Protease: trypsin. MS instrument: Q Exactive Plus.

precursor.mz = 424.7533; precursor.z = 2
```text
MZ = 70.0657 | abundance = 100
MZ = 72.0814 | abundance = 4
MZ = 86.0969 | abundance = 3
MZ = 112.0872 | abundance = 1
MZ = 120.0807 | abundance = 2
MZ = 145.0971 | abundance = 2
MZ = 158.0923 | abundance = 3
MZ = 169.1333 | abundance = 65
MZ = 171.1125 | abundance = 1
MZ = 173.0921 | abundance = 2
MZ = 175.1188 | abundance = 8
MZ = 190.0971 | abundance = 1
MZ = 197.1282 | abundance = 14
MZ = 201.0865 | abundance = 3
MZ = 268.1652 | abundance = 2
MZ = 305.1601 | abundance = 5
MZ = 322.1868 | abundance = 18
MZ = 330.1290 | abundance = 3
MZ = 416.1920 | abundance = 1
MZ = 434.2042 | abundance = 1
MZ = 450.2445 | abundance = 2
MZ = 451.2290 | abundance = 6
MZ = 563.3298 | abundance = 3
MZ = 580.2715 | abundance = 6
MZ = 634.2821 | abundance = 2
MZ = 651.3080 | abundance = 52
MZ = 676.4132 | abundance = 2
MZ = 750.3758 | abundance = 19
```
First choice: TAILFQR
Reliability: medium, 80%
Other possibilities: TAILQFR [very low, 10%]
The order of two neighbouring residues is in doubt.
Neutral mass: 847.492 Da
Assignments under the best match:
L/I immonium 86.10
R-17 immonium 112.09
F immonium 120.08
a2 145.10
y1-17 158.09
b2 173.09
y1 175.12
b3-18 268.17
y3 450.24
y4 563.33
y5 676.41